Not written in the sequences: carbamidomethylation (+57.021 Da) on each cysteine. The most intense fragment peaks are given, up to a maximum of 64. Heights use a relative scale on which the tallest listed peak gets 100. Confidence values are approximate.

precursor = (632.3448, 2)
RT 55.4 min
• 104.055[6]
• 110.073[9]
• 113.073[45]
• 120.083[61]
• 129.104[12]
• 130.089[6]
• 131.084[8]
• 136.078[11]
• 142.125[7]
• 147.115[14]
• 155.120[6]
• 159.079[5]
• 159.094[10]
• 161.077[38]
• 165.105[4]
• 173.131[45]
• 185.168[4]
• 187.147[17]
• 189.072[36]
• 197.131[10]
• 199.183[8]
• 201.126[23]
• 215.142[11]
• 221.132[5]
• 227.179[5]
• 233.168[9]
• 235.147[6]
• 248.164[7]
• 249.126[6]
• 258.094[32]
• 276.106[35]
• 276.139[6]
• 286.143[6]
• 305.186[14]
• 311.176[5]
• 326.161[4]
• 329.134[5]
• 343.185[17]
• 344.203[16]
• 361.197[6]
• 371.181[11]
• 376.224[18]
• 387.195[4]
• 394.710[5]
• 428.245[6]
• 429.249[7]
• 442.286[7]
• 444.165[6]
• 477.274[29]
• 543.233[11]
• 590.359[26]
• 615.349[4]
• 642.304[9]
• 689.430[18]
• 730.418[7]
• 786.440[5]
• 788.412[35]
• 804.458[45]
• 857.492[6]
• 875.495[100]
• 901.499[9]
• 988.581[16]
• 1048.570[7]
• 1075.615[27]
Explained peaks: y1 at 147.115, y2 at 248.164, y3 at 305.186, y4 at 376.224, y5 at 477.274, y6 at 590.359, y7 at 689.430, y8 at 804.458, y9 at 875.495, y10 at 988.581, y11 at 1075.615, b2 at 189.072, b3 at 276.106, y1-H2O at 129.104, y1-NH3 at 130.089, y8-H2O at 786.440, y9-H2O at 857.492, y9-H2O++ at 429.249, b3-H2O at 258.094, b4-H2O at 371.181, a2 at 161.077, internal GT-CO at 131.084, internal GT at 159.079, internal SI-CO at 173.131, internal LT-CO at 187.147, internal LT-H2O at 197.131, internal SI at 201.126, internal LT at 215.142, internal ADV at 286.143, internal SIAD at 387.195, Imm-M at 104.055
ID: GMSIADVLTAGTK (0.99)
PTMs: none
Monoisotopic mass: 1262.6540 Da
Bonds covered: 11 of 12
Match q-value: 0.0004

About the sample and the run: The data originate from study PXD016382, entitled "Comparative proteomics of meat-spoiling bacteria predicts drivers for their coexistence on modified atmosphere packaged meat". Sample conditions: material: bacterial cells; medium: meat simulation medium; time: exponential growth phase. Proteins were digested with trypsin. For these measurements the instrument was Q Exactive HF-X and fragmentation was done by HCD.